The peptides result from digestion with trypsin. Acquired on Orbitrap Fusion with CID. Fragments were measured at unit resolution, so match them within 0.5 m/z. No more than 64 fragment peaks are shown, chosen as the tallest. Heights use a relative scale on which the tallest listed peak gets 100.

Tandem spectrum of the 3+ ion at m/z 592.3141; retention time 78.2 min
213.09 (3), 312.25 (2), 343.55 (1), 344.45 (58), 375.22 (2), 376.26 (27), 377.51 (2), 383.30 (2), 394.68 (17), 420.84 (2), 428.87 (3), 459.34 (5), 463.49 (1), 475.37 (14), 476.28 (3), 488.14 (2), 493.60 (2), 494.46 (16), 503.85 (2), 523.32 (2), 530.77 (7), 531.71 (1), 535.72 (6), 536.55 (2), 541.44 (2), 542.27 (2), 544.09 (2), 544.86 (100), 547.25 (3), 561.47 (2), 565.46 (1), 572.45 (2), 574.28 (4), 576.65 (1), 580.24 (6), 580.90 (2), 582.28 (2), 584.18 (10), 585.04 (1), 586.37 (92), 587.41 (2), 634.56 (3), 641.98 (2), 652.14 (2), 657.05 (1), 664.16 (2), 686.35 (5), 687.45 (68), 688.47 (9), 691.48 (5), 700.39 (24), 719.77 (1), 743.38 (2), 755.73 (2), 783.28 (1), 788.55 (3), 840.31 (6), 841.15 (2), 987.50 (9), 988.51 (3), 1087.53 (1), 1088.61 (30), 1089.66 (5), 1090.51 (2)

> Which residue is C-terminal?
Lysine, written K.

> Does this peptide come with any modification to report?
Yes. On the peptide: a TMT 6/10/11-plex tag on the N-terminus, methylthio (MMTS) blocking on C5 and a TMT 6/10/11-plex tag on K12.

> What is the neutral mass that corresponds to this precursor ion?
Subtract 1.00728 from the m/z and multiply the result by 3: 1773.920 Da.

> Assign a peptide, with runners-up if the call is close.
[TMT6plex]-FVASC[Methylthio]GFTPDVK[TMT6plex]
Conf.: confident, 99%
Alternatives: none found

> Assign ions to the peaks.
{"344.45": "y4^2+", "376.26": "y1", "394.68": "y5^2+", "420.84": "b6^2+", "475.37": "y2", "494.46": "b7^2+", "535.72": "b8-H2O^2+", "544.86": "b8^2+", "547.25": "b3", "572.45": "y3-H2O", "584.18": "b9-H2O^2+", "586.37": "parent-H2O^3+", "634.56": "b4", "687.45": "y4", "688.47": "y4 iso1", "788.55": "y5", "840.31": "b6", "841.15": "b6 iso1", "987.50": "b7", "988.51": "b7 iso1", "1088.61": "b8", "1089.66": "b8 iso1"}